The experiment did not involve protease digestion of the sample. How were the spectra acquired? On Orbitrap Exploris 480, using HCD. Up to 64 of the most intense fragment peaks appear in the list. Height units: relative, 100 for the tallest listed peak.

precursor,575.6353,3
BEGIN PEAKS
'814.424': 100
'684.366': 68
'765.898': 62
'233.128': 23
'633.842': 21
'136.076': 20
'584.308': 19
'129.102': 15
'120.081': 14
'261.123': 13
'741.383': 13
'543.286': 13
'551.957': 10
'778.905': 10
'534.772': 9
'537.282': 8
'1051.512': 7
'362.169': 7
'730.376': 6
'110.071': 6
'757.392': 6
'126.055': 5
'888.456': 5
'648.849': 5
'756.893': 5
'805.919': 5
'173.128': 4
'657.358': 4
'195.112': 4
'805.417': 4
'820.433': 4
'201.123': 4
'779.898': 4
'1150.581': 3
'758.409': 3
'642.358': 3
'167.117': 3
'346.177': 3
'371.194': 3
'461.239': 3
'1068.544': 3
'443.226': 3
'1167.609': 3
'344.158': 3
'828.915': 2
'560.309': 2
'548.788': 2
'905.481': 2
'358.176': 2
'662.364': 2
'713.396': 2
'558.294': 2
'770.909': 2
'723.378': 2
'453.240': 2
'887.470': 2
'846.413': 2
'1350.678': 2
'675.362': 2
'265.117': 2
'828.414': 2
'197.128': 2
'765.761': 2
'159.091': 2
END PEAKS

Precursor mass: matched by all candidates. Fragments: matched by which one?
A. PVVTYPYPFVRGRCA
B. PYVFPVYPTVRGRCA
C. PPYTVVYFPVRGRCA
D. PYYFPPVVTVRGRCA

C (PPYTVVYFPVRGRCA).

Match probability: 99%
Assigned peaks: 758.409 y7, 905.481 y8, 453.240 y8++, 1068.544 y9, 534.772 y9++, 1167.609 y10, 584.308 y10++, 633.842 y11++, 684.366 y12++, 765.898 y13++, 814.424 y14++, 543.286 y14+++, 195.112 b2, 358.176 b3, 558.294 b5, 657.358 b6, 820.433 b7, 741.383 y7-NH3, 371.194 y7-NH3++, 888.456 y8-NH3, 1051.512 y9-NH3, 1150.581 y10-NH3, 675.362 y12-H2O++, 756.893 y13-H2O++, 757.392 y13-NH3++, 805.417 y14-H2O++, 805.919 y14-NH3++, 167.117 a2, 173.128 internal-TV-CO, 197.128 internal-PV, 201.123 internal-TV, 233.128 internal-PY-CO, 261.123 internal-PY, 265.117 internal-YT, 344.158 internal-PYT-H2O, 362.169 internal-PYT, 461.239 internal-PYTV, 560.309 internal-PYTVV, 120.081 immonium F, 136.076 immonium Y